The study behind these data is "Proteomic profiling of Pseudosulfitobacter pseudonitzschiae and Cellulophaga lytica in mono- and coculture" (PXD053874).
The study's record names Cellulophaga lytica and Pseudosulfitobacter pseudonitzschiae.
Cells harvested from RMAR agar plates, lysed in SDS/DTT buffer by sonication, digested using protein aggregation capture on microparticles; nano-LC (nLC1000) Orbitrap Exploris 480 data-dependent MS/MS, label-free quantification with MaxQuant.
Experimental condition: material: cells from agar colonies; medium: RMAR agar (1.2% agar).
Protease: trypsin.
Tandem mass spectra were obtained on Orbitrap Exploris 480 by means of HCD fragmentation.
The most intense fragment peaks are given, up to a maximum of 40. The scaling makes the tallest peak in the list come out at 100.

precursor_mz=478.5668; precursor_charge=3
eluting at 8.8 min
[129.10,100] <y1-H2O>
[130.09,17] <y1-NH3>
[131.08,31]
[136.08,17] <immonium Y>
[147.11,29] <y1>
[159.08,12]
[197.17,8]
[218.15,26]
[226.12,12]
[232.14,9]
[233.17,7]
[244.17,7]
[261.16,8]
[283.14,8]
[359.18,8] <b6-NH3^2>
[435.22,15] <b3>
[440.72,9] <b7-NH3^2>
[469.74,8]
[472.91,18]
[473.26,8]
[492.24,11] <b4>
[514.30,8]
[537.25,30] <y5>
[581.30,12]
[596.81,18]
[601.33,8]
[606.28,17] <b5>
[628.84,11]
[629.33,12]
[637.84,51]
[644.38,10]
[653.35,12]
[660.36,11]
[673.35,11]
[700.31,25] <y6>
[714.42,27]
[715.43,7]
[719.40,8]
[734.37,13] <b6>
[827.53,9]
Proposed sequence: RFMGNKYSESSK (confident)
Calculated mass: 1432.6769 Da
Precursor error: +1.2 ppm
Cleavages seen: 6 of 11
Observed mass: 1432.679 Da